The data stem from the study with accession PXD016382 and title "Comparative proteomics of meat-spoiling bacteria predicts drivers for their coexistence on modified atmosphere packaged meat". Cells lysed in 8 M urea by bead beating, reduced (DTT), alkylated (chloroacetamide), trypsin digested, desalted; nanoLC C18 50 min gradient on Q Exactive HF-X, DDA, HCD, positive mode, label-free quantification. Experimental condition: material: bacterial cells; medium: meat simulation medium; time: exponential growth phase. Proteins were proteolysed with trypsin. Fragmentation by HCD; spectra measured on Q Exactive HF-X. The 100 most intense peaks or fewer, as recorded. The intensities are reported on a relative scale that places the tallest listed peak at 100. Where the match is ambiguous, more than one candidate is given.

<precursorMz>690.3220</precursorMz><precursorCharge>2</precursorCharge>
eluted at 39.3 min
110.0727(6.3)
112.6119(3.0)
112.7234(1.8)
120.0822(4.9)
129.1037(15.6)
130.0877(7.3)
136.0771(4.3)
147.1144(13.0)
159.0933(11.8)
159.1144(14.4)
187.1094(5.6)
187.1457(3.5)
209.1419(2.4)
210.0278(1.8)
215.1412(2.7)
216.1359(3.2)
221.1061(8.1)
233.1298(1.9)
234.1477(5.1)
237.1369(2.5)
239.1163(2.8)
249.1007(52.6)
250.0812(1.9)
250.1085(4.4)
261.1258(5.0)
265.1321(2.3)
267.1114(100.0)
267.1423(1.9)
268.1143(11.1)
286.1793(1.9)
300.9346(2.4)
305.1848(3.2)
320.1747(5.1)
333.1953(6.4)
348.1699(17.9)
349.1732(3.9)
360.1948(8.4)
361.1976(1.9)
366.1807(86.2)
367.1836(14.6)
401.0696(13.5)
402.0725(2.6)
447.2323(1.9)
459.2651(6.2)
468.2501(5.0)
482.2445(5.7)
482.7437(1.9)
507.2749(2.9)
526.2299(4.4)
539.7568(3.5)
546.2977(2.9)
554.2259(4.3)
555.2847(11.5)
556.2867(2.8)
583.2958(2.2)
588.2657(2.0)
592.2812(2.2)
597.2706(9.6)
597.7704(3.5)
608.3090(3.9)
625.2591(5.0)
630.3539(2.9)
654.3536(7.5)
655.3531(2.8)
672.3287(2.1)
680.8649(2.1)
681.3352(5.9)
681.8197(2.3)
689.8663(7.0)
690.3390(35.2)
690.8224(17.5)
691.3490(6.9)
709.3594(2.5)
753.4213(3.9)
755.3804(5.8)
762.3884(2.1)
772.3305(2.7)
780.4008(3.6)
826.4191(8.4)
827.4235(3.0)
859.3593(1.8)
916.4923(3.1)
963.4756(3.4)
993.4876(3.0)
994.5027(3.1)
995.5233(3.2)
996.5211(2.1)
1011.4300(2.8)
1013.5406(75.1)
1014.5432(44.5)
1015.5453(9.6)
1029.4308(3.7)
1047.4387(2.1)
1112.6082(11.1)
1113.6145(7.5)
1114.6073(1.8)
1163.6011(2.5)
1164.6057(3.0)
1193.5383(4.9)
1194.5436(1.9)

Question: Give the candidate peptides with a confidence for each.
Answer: SVDDHAFSSTWK
Estimated probability: 99%

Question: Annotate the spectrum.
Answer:
110.0727 → imm H
120.0822 → imm F
129.1037 → y1-H2O
130.0877 → y1-NH3
147.1144 → y1
159.0933 → imm W
159.1144 → a2
187.1094 → b2
333.1953 → y2
482.2445 → y8²⁺
482.7437 → y8²⁺ iso1
526.2299 → a5
539.7568 → y9²⁺
554.2259 → b5
588.2657 → y10-H2O²⁺
597.2706 → y10²⁺
597.7704 → y10²⁺ iso1
608.3090 → y5
625.2591 → b6
755.3804 → y6
772.3305 → b7
826.4191 → y7
827.4235 → y7 iso1
859.3593 → b8
963.4756 → y8
1029.4308 → b10-H2O
1047.4387 → b10
1193.5383 → y10
1194.5436 → y10 iso1
Likely co-fragmented peptide: EHVPYVVSYASK/2 at m/z 689.86, with y2 234.1477, b2 267.1114, y3 305.1848, b3 366.1807, y4 468.2501, y5 555.2847, y6 654.3536, y7 753.4213, y8 916.4923, y9 1013.5406, y10 1112.6082